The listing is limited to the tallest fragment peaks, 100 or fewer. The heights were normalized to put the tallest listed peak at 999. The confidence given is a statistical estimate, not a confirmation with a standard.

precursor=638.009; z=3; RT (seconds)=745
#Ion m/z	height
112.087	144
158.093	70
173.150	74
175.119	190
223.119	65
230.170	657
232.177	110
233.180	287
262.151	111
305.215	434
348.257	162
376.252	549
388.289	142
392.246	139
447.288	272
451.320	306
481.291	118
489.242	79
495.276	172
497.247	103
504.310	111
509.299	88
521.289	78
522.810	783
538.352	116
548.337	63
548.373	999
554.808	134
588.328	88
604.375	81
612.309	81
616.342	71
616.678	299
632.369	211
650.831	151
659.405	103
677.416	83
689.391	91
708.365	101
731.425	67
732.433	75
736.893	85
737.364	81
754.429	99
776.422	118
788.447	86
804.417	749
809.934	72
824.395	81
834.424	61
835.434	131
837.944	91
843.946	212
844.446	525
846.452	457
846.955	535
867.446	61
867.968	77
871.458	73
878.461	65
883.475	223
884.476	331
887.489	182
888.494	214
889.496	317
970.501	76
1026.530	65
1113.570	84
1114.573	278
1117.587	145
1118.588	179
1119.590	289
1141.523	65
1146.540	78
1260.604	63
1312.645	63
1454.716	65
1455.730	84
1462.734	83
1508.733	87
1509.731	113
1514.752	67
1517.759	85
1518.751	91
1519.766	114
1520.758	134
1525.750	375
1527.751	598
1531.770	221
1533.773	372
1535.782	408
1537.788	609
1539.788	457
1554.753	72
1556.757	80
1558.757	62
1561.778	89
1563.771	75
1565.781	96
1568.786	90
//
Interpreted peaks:
451.320 → y_1
548.373 → y_2
677.416 → y_3
481.291 → y_5²⁺
554.808 → y_6²⁺
376.252 → b_1
447.288 → b_2
504.310 → b_3
632.369 → b_4
689.391 → b_5
804.417 → b_6
659.405 → y_3-H2O
788.447 → y_4-NH3
522.810 → y_6-CH4SO²⁺
348.257 → a_1
604.375 → a_4
776.422 → a_6
616.678 → p-CH4SO³⁺
112.087 → imm R-NH3
305.215 → whole tag
Likeliest peptide: [TMTpro]-AAGQGDM[Oxidation]RQEPK[TMTpro] - 0.99
Chemical formula: C67[13C]14H136N20[15N]4O26S
Theoretical neutral mass: 1911.0129 Da
Source protein: High mobility group nucleosome-binding domain-containing protein 5 (HMGN5, P82970)
Residues: 6-17
Taxon: Homo sapiens
Neutral mass: 1911.005 Da

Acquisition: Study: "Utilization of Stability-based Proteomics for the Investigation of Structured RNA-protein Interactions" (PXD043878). The sample is from Homo sapiens. Experimental condition: strain: LNCaP; material: nuclear lysate. Enzyme: trypsin. Measured on Orbitrap Exploris 480 (HCD).